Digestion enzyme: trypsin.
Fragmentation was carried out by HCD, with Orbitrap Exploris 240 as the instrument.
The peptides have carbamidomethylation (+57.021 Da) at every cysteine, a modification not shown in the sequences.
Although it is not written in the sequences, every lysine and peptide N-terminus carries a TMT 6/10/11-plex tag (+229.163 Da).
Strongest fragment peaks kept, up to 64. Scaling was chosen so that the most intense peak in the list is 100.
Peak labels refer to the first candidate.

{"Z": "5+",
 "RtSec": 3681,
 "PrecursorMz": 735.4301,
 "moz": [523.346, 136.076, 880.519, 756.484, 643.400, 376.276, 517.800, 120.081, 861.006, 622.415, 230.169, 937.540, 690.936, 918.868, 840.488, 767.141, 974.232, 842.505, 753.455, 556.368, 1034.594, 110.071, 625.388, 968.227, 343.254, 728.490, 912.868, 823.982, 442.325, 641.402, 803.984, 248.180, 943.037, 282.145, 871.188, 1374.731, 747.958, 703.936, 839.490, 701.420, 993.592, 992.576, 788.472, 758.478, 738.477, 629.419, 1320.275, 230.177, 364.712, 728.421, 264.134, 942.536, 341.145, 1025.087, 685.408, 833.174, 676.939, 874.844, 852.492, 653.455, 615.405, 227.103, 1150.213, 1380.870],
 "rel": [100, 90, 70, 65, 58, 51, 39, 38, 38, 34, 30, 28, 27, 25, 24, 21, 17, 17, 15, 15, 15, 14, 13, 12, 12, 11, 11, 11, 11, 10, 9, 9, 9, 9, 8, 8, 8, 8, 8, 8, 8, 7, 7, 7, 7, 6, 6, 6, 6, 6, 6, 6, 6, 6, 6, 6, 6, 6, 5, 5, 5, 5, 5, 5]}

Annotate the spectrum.
y1 +K 376.276, y2 +F 523.346, y3 +V 622.415, y4 +M 753.455, y5 +S 840.488, y6 +P 937.540, y7 +P 1034.594, y7^2 517.800, y10 +PEN 1374.731, y19^3 918.868, b1 +L 343.254, b2 +V 442.325, b3 +N 556.368, b4 +S 643.400, b5 +L 756.484, b11^2 823.982, b15^2 1150.213, b15^3 767.141, b17^3 +PE 842.505, b18^2 +N 1320.275, b18^3 880.519, b19^3 +P 912.868, b21^3 +PS 974.232, b4-H2O 625.388, b5-H2O 738.477, a4 615.405, a5 728.490, internal PE 227.103, internal PPS-H2O 264.134, internal PPS 282.145, internal PEN 341.145, internal PVKV 653.455, internal PEGSK 728.421, F immonium 120.081, Y immonium 136.076, cleaved tag 230.169

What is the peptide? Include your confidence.
LVNSLYPEGSKPVKVPENPPSMVFK - 99%

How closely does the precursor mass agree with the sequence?
The theoretical m/z is 735.4300, which gives an error of +0.1 ppm.

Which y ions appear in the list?
y1, y2, y3, y4, y5, y6, y7, y10 and y19.

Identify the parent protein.
Transgelin (Tagln, P37804), residues 65 to 89.

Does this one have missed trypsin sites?
Yes; the enzyme missed 1, after K14.